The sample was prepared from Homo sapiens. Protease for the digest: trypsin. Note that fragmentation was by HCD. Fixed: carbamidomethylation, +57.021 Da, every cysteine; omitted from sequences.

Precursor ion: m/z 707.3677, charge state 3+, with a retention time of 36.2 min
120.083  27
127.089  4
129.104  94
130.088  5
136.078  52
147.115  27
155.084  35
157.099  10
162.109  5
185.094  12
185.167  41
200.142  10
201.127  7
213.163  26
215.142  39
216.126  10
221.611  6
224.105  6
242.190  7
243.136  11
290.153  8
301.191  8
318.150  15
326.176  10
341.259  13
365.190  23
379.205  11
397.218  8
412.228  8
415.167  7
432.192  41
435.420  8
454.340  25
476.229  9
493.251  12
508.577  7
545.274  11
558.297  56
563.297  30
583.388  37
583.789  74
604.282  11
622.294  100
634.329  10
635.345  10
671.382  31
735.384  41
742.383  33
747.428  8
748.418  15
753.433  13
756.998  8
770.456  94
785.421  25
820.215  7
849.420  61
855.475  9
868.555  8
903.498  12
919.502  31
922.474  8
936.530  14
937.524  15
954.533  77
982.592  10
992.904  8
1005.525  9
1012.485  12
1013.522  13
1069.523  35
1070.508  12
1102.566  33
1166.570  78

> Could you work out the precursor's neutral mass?
2119.081 Da, obtained as 3 × (m/z − 1.00728).

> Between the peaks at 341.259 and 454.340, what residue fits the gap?
The interval measures 113.081 and matches leucine or isoleucine (L/I), residue mass 113.084.

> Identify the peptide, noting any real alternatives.
VLKISNDPSPGYNIEQM(ox)AK
Match probability: 99%
Close rivals: none close

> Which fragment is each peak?
622.294 → y(5)
770.456 → b(7)
129.104 → y(1)-H2O
1166.570 → y(10)
954.533 → b(9)
583.789 → y(10)++
849.420 → y(7)
558.297 → y(5)-CH4SO
136.078 → imm Y
735.384 → y(6)
185.167 → a(2)
432.192 → int(PGYN)
215.142 → int(IE-CO)
1069.523 → y(9)
155.084 → int(PG)
1102.566 → y(10)-CH4SO
671.382 → y(6)-CH4SO
147.115 → y(1)
213.163 → b(2)
785.421 → y(7)-CH4SO
454.340 → b(4)
365.190 → y(3)
318.150 → int(PGY)
937.524 → b(9)-NH3
936.530 → b(9)-H2O
753.433 → b(7)-NH3
341.259 → b(3)
1012.485 → y(8)
185.094 → int(PS)
493.251 → y(4)
604.282 → y(5)-H2O
243.136 → int(IE)
200.142 → y(2)-H2O
157.099 → int(PS-CO)
476.229 → y(4)-NH3
301.191 → y(3)-CH4SO
201.127 → y(2)-NH3
242.190 → int(LK)
130.088 → y(1)-NH3
127.089 → int(PG-CO)

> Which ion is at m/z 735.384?
The ion y(6) accounts for m/z 735.384: the last 6 residues (IEQMAK), charge 1+.

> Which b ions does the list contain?
b2, b3, b4, b7 and b9.